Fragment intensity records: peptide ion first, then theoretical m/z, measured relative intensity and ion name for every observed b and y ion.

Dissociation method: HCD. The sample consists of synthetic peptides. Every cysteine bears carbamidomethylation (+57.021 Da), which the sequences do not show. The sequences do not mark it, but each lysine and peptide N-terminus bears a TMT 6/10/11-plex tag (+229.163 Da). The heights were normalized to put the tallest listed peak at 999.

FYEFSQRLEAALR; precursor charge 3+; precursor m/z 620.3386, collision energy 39
175.12 999 y1
288.20 50 y2
359.24 80 y3
377.24 230 b1
414.76 40 y7^2
430.28 390 y4
478.79 40 y8^2
522.30 50 y9^2
540.30 200 b2
559.32 250 y5
594.31 150 b7^2
595.84 420 y10^2
650.85 30 b8^2
660.36 50 y11^2
669.34 569 b3
672.40 320 y6
715.37 250 b9^2
741.89 150 y12^2
750.89 300 b10^2
786.41 430 b11^2
816.41 190 b4
842.95 170 b12^2
903.45 80 b5
1031.50 20 b6
1500.77 10 b10

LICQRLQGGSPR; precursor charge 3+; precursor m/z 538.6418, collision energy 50
175.12 999 y1
272.17 280 y2
343.25 959 b1
359.20 50 y3
416.23 80 y4
450.77 70 b5^2
456.34 679 b2
473.25 310 y5
599.85 40 b8^2
601.31 210 y6
616.37 220 b3
628.36 30 b9^2
714.39 220 y7
744.43 110 b4

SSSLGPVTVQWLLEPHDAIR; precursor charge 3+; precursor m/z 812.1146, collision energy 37
175.12 160 y1
288.20 40 y2
306.17 60 y5^2
317.20 40 b1
354.69 140 y6^2
359.24 340 y3
404.23 30 b2
474.27 90 y4
491.27 140 b3
604.35 380 b4
611.33 50 y5
661.37 989 b5
708.38 999 y6
758.42 50 b6
837.42 350 y7
857.49 410 b7
950.51 649 y8
958.54 390 b8
1057.61 250 b9
1063.59 410 y9
1185.67 400 b10
1249.67 390 y10
1377.73 180 y11
1476.80 50 y12
1577.84 30 y13

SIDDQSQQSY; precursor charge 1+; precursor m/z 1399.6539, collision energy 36
182.08 20 y1
317.20 340 b1
430.29 120 b2
545.31 480 b3
660.34 999 b4
788.40 280 b5
875.43 220 b6
1003.49 160 b7
1131.55 70 b8